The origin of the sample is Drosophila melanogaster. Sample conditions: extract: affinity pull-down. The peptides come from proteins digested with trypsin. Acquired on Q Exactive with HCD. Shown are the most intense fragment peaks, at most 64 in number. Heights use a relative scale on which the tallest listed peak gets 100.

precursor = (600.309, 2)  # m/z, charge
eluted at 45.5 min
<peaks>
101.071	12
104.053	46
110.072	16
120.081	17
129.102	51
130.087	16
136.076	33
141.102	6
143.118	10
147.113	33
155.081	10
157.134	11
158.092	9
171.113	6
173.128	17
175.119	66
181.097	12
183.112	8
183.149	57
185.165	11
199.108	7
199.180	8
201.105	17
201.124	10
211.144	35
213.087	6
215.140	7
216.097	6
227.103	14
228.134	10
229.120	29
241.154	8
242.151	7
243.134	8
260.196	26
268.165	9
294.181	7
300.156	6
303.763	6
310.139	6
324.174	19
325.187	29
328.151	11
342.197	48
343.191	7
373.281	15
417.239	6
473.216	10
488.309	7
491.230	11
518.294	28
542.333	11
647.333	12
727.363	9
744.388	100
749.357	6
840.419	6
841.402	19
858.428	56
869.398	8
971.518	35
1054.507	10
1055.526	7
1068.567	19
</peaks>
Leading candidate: MPLNPETLER, probability 99%
Chemical formula: C51H86N14O17S
Monoisotopic mass: 1198.6016 Da
Explained intensity: 42%
Protein: RE14391p (Sec63, Q9VS57)
Position in protein: 314-323
Taxon: Drosophila melanogaster
Neutral mass: 1198.603 Da
Order taken from the database: L8-E9
Annotation:
<peaks>
101.071	12 [?]
104.053	46 [imm(M)]
110.072	16 [?]
120.081	17 [?]
129.102	51 [?]
130.087	16 [?]
136.076	33 [?]
141.102	6 [?]
143.118	10 [?]
147.113	33 [?]
155.081	10 [?]
157.134	11 [?]
158.092	9 [y1-17]
171.113	6 [?]
173.128	17 [?]
175.119	66 [y1]
181.097	12 [?]
183.112	8 [?]
183.149	57 [?]
185.165	11 [?]
199.108	7 [?]
199.180	8 [?]
201.105	17 [a2]
201.124	10 [?]
211.144	35 [?]
213.087	6 [?]
215.140	7 [?]
216.097	6 [?]
227.103	14 [?]
228.134	10 [?]
229.120	29 [?]
241.154	8 [?]
242.151	7 [?]
243.134	8 [?]
260.196	26 [?]
268.165	9 [?]
294.181	7 [?]
300.156	6 [?]
303.763	6 [?]
310.139	6 [int. PET-18]
324.174	19 [y5(2+)]
325.187	29 [int. PLN]
328.151	11 [int. PET]
342.197	48 [?]
343.191	7 [?]
373.281	15 [?]
417.239	6 [y3]
473.216	10 [?]
488.309	7 [?]
491.230	11 [?]
518.294	28 [y4]
542.333	11 [?]
647.333	12 [y5]
727.363	9 [y6-17]
744.388	100 [y6]
749.357	6 [?]
840.419	6 [y7-18]
841.402	19 [y7-17]
858.428	56 [y7]
869.398	8 [?]
971.518	35 [y8]
1054.507	10 [?]
1055.526	7 [?]
1068.567	19 [y9]
</peaks>